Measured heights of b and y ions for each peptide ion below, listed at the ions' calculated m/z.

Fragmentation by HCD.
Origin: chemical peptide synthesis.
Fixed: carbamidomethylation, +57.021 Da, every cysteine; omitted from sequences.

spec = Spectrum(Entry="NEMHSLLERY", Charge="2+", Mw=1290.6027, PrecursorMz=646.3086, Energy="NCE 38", Mz=np.array([780.425,917.484,244.093,693.393,338.182,580.309,1048.524,459.246,182.081,375.133,467.225,512.192,524.766,1110.536,599.224,825.392]), i=np.array([100,55,42,32,26,20,19,16,12,8,8,4,4,4,3,2]), assignment=["y6","y7","b2","y5","y2","y4","y8","y7++","y1","b3","y3","b4","y8++","b9","b5","b7"])

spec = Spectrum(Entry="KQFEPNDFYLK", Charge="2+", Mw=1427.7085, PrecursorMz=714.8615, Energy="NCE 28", Mz=np.array([896.451,1172.562,1169.526,1300.621,859.394,570.329,1006.463,1025.494,260.197,147.113,1282.610,533.272,641.809,257.161,423.260,404.229,448.729,799.398,430.201,650.814,685.356]), i=np.array([100,92,31,31,29,26,25,24,23,22,20,18,18,12,12,11,9,6,4,4,4]), assignment=["y7","y9","b9","y10","b7","y4","b8","y8","y2","y1","b10","b4","b10++","b2","y3","b3","y7++","y6","b7++","y10++","y5"])

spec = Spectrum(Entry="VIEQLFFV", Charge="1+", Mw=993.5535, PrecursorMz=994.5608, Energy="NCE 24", Mz=np.array([730.413,583.345,877.482,470.261,653.366,782.408,213.160,525.307,342.202,265.155,412.223]), i=np.array([100,77,67,39,11,8,5,5,4,3,2]), assignment=["b6","b5","b7","b4","y5","y6","b2","y4","b3","y2","y3"])

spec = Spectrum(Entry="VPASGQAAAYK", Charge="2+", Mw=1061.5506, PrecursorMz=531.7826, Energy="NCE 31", Mz=np.array([482.248,866.437,795.400,197.128,268.166,708.367,147.113,523.287,310.176,963.489,381.213,452.250,753.389,355.198,651.346,682.352,540.278,611.315,916.452]), i=np.array([100,91,38,37,15,13,10,10,9,8,6,5,4,3,3,3,2,2,2]), assignment=["y10++","y9","y8","b2","b3","y7","y1","y5","y2","y10","y3","y4","b9","b4","y6","b8","b6","b7","b10"])

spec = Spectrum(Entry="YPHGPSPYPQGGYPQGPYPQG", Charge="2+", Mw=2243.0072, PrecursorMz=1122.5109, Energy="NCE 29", Mz=np.array([301.151,1401.622,843.400,618.288,1683.755,899.405,1626.734,1943.871,1238.559,561.267,639.289,972.439,204.098,1124.516,464.214,842.381,1345.617,890.908,398.182,701.315,1006.463,1084.995,1181.537,736.341,746.347,813.870,1498.675,619.783]), i=np.array([100,44,38,18,14,12,11,10,9,8,8,8,7,7,6,6,5,4,3,3,3,3,3,2,2,2,2,1]), assignment=["y3","b13","y8","y6","b16","b8","b15","b18","b12","y5","b6","b18++","y2","b10","y4","b16++","y13","b17++","b3","b13++","y9","b20++","b11","b7","y7","b15++","b14","b12++"])

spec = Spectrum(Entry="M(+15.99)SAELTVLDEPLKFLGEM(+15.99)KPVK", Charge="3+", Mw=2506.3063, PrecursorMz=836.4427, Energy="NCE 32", Mz=np.array([235.075,980.545,343.234,306.112,1037.087,435.154,880.487,930.021,1064.581,804.428,1137.127,1402.813,1101.608,701.910,766.431,917.512,823.945,1192.676,147.113,618.364,471.329,1180.643,1646.882,246.181,596.842,548.238,722.374,1305.760,1759.966]), i=np.array([100,79,64,49,43,39,38,38,34,33,28,28,27,26,24,20,17,14,11,11,9,8,7,6,6,5,4,4,4]), assignment=["b2","y17++","y3","b3","y18++","b4","y15++","y16++","y9","y7","y20++","y12","y19++","y12++","y13++","y8","y14++","y10","y1","y5","y4","y21++","y14","y2","y10++","b5","b13++","y11","y15"])

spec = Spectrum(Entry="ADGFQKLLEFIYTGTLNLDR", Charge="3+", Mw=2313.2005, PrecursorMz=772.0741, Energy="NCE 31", Mz=np.array([788.426,889.474,1052.537,1149.594,1002.525,517.273,731.405,175.119,630.357,760.399,873.483,1262.678,575.301,501.766,1165.621,519.220,290.146,647.315,1312.690,244.093,403.230,391.161,631.843,899.475,187.071,763.898,437.245,445.241,526.772,1064.575]), i=np.array([100,84,80,41,40,24,23,21,21,16,14,14,12,9,9,8,7,6,6,4,4,3,3,3,2,2,1,1,1,1]), assignment=["y7","y8","y9","b10","b9","y4","y6","y1","y5","b7","b8","b11","b10++","b9++","y10","b5","y2","b6","y11","b3","y3","b4","b11++","b16++","b2","b13++","b8++","y8++","y9++","y18++"])

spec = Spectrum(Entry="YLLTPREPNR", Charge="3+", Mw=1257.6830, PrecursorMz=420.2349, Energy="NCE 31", Mz=np.array([491.775,548.317,384.709,435.233,386.215,175.119,277.155,515.257,768.411]), i=np.array([100,57,17,14,13,12,7,4,2]), assignment=["y8++","y9++","y6++","y7++","y3","y1","b2","y4","y6"])

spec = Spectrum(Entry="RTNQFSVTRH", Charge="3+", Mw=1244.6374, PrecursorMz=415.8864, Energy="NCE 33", Mz=np.array([500.258,599.326,372.199,413.226,512.294,156.077,258.156,746.394,647.326,734.358,300.167,312.178,186.603,207.116,250.632,256.651,545.791]), i=np.array([100,85,50,45,38,35,16,14,9,6,4,4,3,3,3,3,2]), assignment=["b4","y5","b3","y3","y4","y1","b2","y6","b5","b6","y5++","y2","b3++","y3++","b4++","y4++","b9++"])

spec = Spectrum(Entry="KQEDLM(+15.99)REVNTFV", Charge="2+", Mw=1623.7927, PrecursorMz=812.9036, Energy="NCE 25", Mz=np.array([754.364,680.830,630.306,501.230,265.155,1124.577,708.356,573.285,1145.562,1368.646,748.856,257.161,366.202,386.203,480.245,864.457,1011.493,1239.604,614.314,761.350,1046.494,1496.705,118.086,523.750]), i=np.array([100,59,28,17,14,11,9,8,8,8,7,6,5,5,5,5,4,4,3,3,3,3,2,2]), assignment=["b12++","b11++","b10++","b4","y2","y9","y6","b9++","b9","y11","y12++","b2","y3","b3","y4","y7","y8","y10","b5","b6","b8","y12","y1","b8++"])